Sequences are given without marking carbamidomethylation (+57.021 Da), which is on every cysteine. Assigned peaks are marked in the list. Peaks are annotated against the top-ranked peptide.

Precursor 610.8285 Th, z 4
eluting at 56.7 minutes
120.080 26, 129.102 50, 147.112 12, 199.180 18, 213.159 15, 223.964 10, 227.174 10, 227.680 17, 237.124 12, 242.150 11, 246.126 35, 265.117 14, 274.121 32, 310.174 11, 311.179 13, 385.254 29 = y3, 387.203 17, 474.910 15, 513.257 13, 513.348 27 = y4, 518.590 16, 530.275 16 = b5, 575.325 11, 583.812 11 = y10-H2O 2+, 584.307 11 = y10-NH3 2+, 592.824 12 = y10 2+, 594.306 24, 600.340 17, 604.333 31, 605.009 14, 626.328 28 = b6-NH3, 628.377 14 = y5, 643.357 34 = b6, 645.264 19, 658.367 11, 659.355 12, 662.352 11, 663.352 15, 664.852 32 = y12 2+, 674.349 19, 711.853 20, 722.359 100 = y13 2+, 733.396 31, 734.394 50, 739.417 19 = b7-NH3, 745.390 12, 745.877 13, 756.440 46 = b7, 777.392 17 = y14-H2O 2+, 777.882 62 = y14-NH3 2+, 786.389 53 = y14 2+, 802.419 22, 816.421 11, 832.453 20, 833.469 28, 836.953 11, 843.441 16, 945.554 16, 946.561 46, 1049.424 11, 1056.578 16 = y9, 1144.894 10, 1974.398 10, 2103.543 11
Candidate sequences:
1. AGVK[+43.0058]MILIQDGSQNTNVDKPLR, 60%
2. [+43.0058]-AGVKMILIQDGSQNTNVDKPLR, 20%
3. none of these, 20%
These differ only in where the modification sits.
Observed mass: 2439.285 Da

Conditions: Sample from Homo sapiens. Sample details: material: colon biopsy tissue; clinical group: severe ulcerative colitis; treatment: none (no infliximab history). Proteins were subjected to digestion with trypsin. Run on Orbitrap Exploris 480, fragmented with HCD.